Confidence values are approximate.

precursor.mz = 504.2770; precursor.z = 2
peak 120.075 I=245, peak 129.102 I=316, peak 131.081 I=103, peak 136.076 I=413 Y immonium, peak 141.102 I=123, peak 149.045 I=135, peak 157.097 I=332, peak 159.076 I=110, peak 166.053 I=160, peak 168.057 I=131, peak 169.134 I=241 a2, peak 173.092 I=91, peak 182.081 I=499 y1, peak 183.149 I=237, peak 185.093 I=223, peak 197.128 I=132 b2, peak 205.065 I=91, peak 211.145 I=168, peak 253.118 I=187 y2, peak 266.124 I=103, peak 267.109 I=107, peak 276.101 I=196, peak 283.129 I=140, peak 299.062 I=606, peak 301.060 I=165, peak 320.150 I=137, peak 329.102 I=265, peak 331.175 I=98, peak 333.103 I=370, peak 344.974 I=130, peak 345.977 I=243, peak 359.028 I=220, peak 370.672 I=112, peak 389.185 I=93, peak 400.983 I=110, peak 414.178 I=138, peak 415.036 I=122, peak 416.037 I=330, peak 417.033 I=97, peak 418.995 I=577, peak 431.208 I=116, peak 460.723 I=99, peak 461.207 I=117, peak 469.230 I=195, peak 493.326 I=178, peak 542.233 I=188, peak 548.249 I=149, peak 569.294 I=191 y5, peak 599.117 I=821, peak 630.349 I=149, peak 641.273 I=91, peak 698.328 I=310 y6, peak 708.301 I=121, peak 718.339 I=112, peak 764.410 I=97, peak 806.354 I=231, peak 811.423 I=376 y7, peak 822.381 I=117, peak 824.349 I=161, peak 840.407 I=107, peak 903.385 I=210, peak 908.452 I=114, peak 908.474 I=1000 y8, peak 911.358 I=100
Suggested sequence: VPLESTKAY (prob. 99%)
Chemical formula: C46H74N10O15
Observed mass: 1006.539 Da

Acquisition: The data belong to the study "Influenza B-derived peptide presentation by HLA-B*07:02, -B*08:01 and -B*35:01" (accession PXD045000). Species: Homo sapiens. Experimental condition: strain: C1R.B*35:01; material: B-lymphoblastoid cells; genotype: transfected with HLA-B*35:01; treatment: uninfected; extract: HLA class I peptides immunopurified with W6/32 antibody; fraction: pool 2. Take into account that no protease digestion was applied to these peptides. Measurements were performed with Q Exactive as the instrument.